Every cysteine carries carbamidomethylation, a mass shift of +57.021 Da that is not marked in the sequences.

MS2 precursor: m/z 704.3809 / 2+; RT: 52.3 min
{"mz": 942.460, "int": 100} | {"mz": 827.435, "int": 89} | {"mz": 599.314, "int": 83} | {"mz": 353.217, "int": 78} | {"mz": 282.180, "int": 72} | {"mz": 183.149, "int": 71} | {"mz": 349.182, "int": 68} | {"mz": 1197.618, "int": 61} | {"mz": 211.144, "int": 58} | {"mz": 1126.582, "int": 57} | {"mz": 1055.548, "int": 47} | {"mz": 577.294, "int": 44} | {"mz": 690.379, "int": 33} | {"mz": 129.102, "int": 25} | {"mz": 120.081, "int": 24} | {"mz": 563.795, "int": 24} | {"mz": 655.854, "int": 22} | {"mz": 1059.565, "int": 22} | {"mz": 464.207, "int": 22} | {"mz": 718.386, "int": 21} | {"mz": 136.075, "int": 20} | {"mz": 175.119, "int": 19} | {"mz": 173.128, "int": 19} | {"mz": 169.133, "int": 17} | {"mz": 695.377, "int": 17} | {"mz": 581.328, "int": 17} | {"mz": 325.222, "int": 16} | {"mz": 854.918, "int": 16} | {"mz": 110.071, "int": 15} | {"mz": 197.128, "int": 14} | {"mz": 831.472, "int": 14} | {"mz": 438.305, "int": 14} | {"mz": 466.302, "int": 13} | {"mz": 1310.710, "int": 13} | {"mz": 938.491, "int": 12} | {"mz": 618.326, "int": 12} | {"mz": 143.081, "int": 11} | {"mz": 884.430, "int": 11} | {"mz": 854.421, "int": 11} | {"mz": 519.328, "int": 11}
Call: PLAAIDHILDSSR 99%
Mods: none
Mass error: -3.2 ppm
Bond coverage: 11 of 12
Species: Homo sapiens
Order taken from the database: none
Fragment matches: {"imm(H)": 110.071, "internal AA": 143.081, "y1": 175.119, "a2": 183.149, "b2": 211.144, "b3": 282.180, "a4": 325.222, "y3": 349.182, "b4": 353.217, "a5": 438.305, "y4": 464.207, "b5": 466.302, "y10++": 563.795, "y5": 577.294, "b6": 581.328, "y11++": 599.314, "y12++": 655.854, "y6": 690.379, "prec-H2O++": 695.377, "b7": 718.386, "y7": 827.435, "b8": 831.472, "y8": 942.460, "y9": 1055.548, "y10": 1126.582, "y11": 1197.618, "y12": 1310.710}

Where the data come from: Species of origin: Homo sapiens. Dissociation method: HCD.